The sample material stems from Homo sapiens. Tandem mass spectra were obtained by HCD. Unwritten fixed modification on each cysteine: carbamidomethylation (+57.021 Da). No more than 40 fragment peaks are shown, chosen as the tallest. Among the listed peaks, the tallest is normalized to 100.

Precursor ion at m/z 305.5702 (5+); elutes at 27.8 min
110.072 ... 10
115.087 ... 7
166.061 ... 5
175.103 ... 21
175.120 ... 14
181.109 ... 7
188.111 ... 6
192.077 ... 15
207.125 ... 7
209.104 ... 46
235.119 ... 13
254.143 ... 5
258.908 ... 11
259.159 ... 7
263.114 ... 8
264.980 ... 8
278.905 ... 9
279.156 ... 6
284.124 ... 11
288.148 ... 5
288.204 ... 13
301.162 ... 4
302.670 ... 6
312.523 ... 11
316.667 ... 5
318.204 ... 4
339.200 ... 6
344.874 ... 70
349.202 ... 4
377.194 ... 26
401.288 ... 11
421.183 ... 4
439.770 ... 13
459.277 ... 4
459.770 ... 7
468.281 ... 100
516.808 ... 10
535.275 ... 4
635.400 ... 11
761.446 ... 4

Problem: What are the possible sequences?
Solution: AHPADPGSRPHLIR - 0.99

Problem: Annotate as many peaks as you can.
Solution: 110.072 [imm(H)], 175.120 [y1], 181.109 [a2], 207.125 [internal HP-CO], 209.104 [b2], 235.119 [internal HP], 284.124 [internal PAD], 288.148 [b3-H2O], 288.204 [y2], 301.162 [internal GSR], 312.523 [y8+++], 318.204 [y5++], 344.874 [y9+++], 349.202 [a4], 377.194 [b4], 401.288 [y3], 421.183 [internal HPAD], 439.770 [y7++], 459.277 [y8-H2O++], 459.770 [y8-NH3++], 468.281 [y8++], 516.808 [y9++], 635.400 [y5]

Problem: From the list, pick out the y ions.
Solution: y1, y2, y3, y5, y7, y8 and y9.

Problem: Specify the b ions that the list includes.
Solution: b2 and b4.